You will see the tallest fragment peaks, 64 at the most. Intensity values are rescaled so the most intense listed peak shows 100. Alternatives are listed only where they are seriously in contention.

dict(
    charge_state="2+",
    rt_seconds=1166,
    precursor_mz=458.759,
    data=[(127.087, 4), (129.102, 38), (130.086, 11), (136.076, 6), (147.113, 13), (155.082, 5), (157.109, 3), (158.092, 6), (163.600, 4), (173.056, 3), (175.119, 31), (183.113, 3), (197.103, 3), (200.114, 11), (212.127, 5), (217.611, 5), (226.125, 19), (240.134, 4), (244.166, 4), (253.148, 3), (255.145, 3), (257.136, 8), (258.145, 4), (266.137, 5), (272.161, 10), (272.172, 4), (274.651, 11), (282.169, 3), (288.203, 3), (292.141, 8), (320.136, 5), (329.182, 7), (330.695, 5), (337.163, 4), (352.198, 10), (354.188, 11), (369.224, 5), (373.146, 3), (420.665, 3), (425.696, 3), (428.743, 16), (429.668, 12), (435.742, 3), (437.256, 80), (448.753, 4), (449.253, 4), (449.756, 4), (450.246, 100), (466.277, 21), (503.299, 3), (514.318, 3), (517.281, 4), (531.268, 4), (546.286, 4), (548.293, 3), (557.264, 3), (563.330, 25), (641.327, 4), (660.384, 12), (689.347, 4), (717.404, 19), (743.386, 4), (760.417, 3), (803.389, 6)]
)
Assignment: [Carbamyl]-RGPPPPPR - 99%
Modifications: carbamylation on the N-terminus; Chemical formula: C40H65N15O10; Intensity explained: 54%; Observed mass: 915.503 Da; Residues the ladder does not order: none
Fragment assignments:
m/z 175.12: y1
m/z 272.17: y2
m/z 369.22: y3
m/z 466.28: y4
m/z 563.33: y5
m/z 282.17: y5++
m/z 660.38: y6
m/z 330.70: y6++
m/z 717.40: y7
m/z 200.11: b1
m/z 257.14: b2
m/z 354.19: b3
m/z 226.13: b4++
m/z 548.29: b5
m/z 274.65: b5++
m/z 157.11: y1-H2O
m/z 158.09: y1-NH3
m/z 255.15: y2-NH3
m/z 352.20: y3-NH3
m/z 449.25: y4-NH3
m/z 337.16: b3-NH3
m/z 217.61: b4-NH3++
m/z 531.27: b5-NH3
m/z 266.14: b5-NH3++
m/z 449.76: prec-H2O++
m/z 450.25: prec-NH3++
m/z 127.09: internal GP-CO
m/z 155.08: internal GP

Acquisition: Organism(s): Homo sapiens. The sample: clinical group: histologically normal; time: fetal; material: gut; extract: basic reversed-phase peptide fractionation; method: basic reversed-phase fractionation, LTQ Orbitrap Elite; fraction: 05. The technique used to fragment the peptides was HCD.